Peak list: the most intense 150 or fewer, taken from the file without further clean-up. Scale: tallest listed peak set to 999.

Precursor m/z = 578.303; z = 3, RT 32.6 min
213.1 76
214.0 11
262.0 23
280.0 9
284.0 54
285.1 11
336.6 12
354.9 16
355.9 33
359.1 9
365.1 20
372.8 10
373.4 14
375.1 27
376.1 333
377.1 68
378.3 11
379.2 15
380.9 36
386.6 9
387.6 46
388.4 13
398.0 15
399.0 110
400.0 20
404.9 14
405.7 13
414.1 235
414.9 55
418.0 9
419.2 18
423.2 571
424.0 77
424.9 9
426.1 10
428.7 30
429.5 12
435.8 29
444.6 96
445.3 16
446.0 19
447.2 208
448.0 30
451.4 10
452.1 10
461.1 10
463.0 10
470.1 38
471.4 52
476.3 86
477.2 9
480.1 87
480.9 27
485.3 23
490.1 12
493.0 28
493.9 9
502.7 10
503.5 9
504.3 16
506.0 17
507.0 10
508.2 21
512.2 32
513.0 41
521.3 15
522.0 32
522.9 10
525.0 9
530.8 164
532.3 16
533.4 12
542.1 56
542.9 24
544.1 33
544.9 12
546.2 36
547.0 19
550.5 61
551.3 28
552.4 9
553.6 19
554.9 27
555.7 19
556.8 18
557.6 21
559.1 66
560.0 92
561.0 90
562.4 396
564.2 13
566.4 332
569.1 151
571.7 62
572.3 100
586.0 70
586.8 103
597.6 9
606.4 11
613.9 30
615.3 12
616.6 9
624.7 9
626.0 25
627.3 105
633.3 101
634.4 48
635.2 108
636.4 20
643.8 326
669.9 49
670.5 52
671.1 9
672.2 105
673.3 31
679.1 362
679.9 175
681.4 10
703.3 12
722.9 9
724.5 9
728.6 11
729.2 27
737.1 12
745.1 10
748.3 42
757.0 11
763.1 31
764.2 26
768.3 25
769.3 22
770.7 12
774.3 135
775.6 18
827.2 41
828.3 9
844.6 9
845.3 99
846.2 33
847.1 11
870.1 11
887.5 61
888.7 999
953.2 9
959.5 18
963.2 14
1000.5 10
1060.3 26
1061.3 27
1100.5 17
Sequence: (tmt)-PANDFNPDADAK(tmt)
ID confidence: 99%
PTMs: a TMT 6/10/11-plex tag on the N-terminus and a TMT 6/10/11-plex tag on K12; Intensity explained: 41%; Organism: Homo sapiens; Precursor neutral mass: 1731.887 Da
Marked peaks:
y6++: 423.2
y3: 562.4
b11++: 679.1
y1: 376.1
b10++: 643.8
y6-H2O++: 414.1
y2: 447.2
b5: 774.3
b10-H2O++ or b10-NH3++: 635.2
b4: 627.3
y4: 633.3
parent-H2O+++: 572.3
y6: 845.3
b6++: 444.6
y7++: 480.1
y1 isotope: 377.1
y4 isotope: 634.4
y5: 748.3
y6 isotope: 846.2
b3: 512.2
y2 isotope: 448.0

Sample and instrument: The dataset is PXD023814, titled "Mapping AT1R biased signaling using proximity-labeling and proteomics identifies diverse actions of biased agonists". The material is from Homo sapiens. Experimental condition: material: cells (streptavidin-enriched proximity-labeled proteins); genotype: doxycycline-inducible AT1R-APEX overexpression; extract: biotin-streptavidin enrichment; method: TMT multiplexed labeling, Orbitrap. Digestion: trypsin. Fragmentation: CID. The fragment scans are low resolution (about ±0.5 m/z).